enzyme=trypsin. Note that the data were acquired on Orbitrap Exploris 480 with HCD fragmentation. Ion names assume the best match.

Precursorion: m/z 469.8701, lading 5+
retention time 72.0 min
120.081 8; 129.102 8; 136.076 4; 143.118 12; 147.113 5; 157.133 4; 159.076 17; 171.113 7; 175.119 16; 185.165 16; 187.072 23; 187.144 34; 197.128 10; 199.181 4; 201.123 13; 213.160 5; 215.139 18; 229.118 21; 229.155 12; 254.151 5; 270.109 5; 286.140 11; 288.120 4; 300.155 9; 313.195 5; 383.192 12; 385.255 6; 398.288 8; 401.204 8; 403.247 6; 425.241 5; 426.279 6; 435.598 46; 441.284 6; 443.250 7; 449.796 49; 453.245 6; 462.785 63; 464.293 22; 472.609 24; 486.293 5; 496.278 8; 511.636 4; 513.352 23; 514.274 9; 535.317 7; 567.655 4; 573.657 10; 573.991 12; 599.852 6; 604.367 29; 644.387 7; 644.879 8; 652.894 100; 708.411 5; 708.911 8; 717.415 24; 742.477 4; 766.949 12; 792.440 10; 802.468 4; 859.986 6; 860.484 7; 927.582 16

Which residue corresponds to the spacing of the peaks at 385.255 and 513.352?
A difference of 128.097 is observed; it matches lysine (K), residue mass 128.095.

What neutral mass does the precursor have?
Neutral mass = 5 × (m/z − 1.00728) = 2344.314 Da.

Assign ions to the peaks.
y1 at 175.119, y3 at 385.255, y4 at 513.352, y10++ at 604.367, y10+++ at 403.247, y11++ at 652.894, y11+++ at 435.598, y12++ at 717.415, y13++ at 766.949, y13+++ at 511.636, y14++ at 802.468, y14+++ at 535.317, y15++ at 859.986, y15+++ at 573.657, b2 at 215.139, b4 at 443.250, y11-NH3++ at 644.387, y12-H2O++ at 708.411, b2-H2O at 197.128, b4-H2O at 425.241, b5-H2O at 496.278, a2 at 187.144, internal AV-CO at 143.118, internal DA-CO at 159.076, internal AV at 171.113, internal DA at 187.072, internal LD-CO at 201.123, internal LD at 229.118, internal DAV at 286.140, internal LDA at 300.155, y15+++ isotope at 573.991, y12-H2O++ isotope at 708.911, y15++ isotope at 860.484

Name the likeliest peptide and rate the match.
1) TLLDAIDAVEPPKRPTDKPLR	0.99

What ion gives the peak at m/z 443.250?
Assignment for m/z 443.250: b4, i.e. the first 4 residues (TLLD), charge 1+.

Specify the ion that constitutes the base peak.
Peak m/z 652.894 -> y11++: the last 11 residues (PPKRPTDKPLR), charge 2+.

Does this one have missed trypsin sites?
The peptide has 1, after K13.

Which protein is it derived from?
Elongation factor 1-alpha (TEF1, A0ABP0B477, Sporothrix eucalyptigena), residues 226 to 246; it is shared, with other genes numbering 1.